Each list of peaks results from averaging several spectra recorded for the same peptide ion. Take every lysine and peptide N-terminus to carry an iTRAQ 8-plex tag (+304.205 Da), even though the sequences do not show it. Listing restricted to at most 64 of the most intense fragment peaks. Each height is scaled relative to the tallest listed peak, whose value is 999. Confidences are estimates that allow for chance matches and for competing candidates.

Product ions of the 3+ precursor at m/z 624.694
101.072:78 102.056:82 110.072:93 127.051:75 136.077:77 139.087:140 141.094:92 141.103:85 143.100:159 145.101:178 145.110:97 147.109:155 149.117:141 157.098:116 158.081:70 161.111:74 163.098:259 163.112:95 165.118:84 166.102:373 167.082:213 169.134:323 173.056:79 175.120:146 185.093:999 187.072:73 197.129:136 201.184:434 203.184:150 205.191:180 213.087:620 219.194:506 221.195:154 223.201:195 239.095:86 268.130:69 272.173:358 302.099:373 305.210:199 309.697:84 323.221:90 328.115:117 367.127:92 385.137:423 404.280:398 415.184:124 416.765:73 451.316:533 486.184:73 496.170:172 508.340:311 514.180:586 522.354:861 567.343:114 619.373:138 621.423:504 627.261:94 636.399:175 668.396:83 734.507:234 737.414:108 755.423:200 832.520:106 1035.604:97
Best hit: VYTSPSTPVQGK
Estimated probability: 0.99
Modified residues: only the fixed ones | Theoretical neutral mass: 1871.0614 Da | Protein: Cell division protein DedD (dedD, P09549) | Residues: 171-182 | Protein's organism: Escherichia coli | Stretches of unproven order: P5-T7, P8-V9
Ions assigned: 101.072 [immonium Q]; 136.077 [immonium Y]; 305.210 [tag ion]; 404.280 [b1]; 416.765 [y5++]; 451.316 [y1]; 508.340 [y2]; 567.343 [b2]; 619.373 [y3-NH3]; 636.399 [y3]; 668.396 [b3]; 737.414 [b4-H2O]; 755.423 [b4]; 832.520 [y5]

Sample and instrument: The sample under study is from Escherichia coli. The experiment used HCD for fragmentation.